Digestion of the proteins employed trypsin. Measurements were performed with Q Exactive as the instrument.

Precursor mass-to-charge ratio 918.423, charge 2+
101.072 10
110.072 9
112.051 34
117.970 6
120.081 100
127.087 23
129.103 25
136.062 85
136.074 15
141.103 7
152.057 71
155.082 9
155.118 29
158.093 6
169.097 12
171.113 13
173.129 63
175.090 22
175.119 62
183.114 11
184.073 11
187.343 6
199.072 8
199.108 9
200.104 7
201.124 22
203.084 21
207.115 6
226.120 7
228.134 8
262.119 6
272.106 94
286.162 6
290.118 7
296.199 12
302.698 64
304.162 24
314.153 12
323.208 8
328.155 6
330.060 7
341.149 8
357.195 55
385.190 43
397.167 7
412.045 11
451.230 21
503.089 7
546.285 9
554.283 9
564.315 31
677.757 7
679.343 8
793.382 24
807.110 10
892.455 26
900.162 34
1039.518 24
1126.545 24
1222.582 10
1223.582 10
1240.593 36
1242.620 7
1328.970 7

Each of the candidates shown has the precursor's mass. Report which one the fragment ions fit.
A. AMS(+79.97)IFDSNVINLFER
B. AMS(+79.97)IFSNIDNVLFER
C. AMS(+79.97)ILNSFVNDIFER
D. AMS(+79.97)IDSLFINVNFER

Choose C, AMS(+79.97)ILNSFVNDIFER. Series b and y, matched ions: 6 for A, 6 for B, 11 for C and 4 for D.

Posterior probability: 0.99
Assigned peaks: 120.081 imm(F); 272.106 b3-98; 175.119 y1; 385.190 b4-98; 1240.593 y10; 564.315 y4; 892.455 y7; 1039.518 y8; 793.382 y6; 1126.545 y9; 304.162 y2; 175.090 a2; 203.084 b2; 451.230 y3; 1223.582 y10-17; 1222.582 y10-18; 228.134 internal-LN; 679.343 y5; 158.093 y1-17